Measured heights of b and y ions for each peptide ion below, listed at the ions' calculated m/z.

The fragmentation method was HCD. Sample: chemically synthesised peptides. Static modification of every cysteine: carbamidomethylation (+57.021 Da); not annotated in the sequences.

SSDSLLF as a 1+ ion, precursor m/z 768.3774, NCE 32
mz 166.0863 intens 10 = y1+
mz 175.0713 intens 24 = b2+
mz 279.1703 intens 22 = y2+
mz 290.0983 intens 68 = b3+
mz 377.1303 intens 100 = b4+
mz 490.2144 intens 68 = b5+
mz 603.2985 intens 11 = b6+

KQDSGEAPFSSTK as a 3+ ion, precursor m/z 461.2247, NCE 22
mz 323.1456 intens 8 = b6++
mz 333.6765 intens 100 = y6++
mz 335.1925 intens 1 = y3+
mz 358.6641 intens 5 = b7++
mz 369.1951 intens 12 = y7++
mz 407.1905 intens 2 = b8++
mz 422.2245 intens 7 = y4+
mz 516.2413 intens 6 = b5+
mz 569.2930 intens 11 = y5+
mz 627.2858 intens 2 = y12++
mz 645.2839 intens 45 = b6+
mz 666.3457 intens 53 = y6+
mz 716.3210 intens 28 = b7+
mz 737.3828 intens 4 = y7+

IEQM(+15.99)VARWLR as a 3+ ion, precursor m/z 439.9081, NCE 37
mz 175.1190 intens 100 = y1+
mz 243.1339 intens 16 = b2+
mz 288.2030 intens 16 = y2+
mz 315.6954 intens 3 = y4++
mz 351.2139 intens 13 = y5++
mz 400.7481 intens 26 = y6++
mz 474.2823 intens 32 = y3+
mz 538.2951 intens 16 = y8++
mz 602.8164 intens 26 = y9++

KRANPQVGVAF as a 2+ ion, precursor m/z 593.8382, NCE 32
mz 166.0863 intens 56 = y1+
mz 237.1234 intens 71 = y2+
mz 284.1717 intens 3 = b5++
mz 285.2033 intens 2 = b2+
mz 336.1918 intens 2 = y3+
mz 348.2010 intens 22 = b6++
mz 356.2405 intens 2 = b3+
mz 393.2133 intens 3 = y4+
mz 397.7352 intens 29 = b7++
mz 426.2459 intens 100 = b8++
mz 470.2834 intens 27 = b4+
mz 475.7802 intens 65 = b9++
mz 492.2816 intens 3 = y5+
mz 511.2987 intens 26 = b10++
mz 567.3362 intens 3 = b5+
mz 695.3947 intens 33 = b6+
mz 717.3930 intens 3 = y7+
mz 794.4631 intens 27 = b7+
mz 851.4846 intens 54 = b8+
mz 950.5530 intens 34 = b9+
mz 1021.5901 intens 11 = b10+
mz 1058.5741 intens 1 = y10+

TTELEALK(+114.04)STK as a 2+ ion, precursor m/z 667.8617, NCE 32
mz 147.1128 intens 9 = y1+
mz 203.1026 intens 44 = b2+
mz 248.1605 intens 9 = y2+
mz 332.1452 intens 37 = b3+
mz 335.1925 intens 38 = y3+
mz 445.2293 intens 10 = b4+
mz 445.7507 intens 1 = y7++
mz 502.2928 intens 5 = y8++
mz 566.8140 intens 2 = y9++
mz 574.2719 intens 5 = b5+
mz 577.3304 intens 55 = y4+
mz 617.3379 intens 4 = y10++
mz 645.3090 intens 5 = b6+
mz 690.4145 intens 44 = y5+
mz 758.3931 intens 2 = b7+
mz 761.4516 intens 84 = y6+
mz 890.4942 intens 100 = y7+
mz 1000.5309 intens 2 = b8+
mz 1003.5782 intens 71 = y8+
mz 1132.6208 intens 53 = y9+
mz 1233.6685 intens 3 = y10+